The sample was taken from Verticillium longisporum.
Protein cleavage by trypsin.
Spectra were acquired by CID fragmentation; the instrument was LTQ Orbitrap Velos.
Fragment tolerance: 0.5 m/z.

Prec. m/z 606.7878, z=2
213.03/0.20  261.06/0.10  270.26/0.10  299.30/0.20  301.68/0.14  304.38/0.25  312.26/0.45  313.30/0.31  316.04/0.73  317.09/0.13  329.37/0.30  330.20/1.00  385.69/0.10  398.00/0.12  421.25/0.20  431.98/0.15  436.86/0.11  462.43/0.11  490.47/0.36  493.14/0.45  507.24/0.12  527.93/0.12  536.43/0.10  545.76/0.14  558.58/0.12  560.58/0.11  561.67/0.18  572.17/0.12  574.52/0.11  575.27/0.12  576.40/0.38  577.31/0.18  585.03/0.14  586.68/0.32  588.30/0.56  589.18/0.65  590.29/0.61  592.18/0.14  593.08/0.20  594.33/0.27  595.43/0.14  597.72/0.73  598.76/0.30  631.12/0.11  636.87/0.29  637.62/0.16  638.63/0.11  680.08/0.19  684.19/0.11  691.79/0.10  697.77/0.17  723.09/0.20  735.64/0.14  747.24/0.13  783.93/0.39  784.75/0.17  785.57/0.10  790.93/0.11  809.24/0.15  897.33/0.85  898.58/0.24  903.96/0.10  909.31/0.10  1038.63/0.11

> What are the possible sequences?
WEIFFADER (almost certain, 99%)

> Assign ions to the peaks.
316.04 = b2; 490.47 = y4; 576.40 = b4; 577.31 = b4 isotope; 597.72 = parent-H2O 2+; 723.09 = b5; 783.93 = y6; 784.75 = y6 isotope; 897.33 = y7; 909.31 = b7

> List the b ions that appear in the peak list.
b2, b4, b5 and b7.

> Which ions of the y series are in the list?
y4, y6 and y7.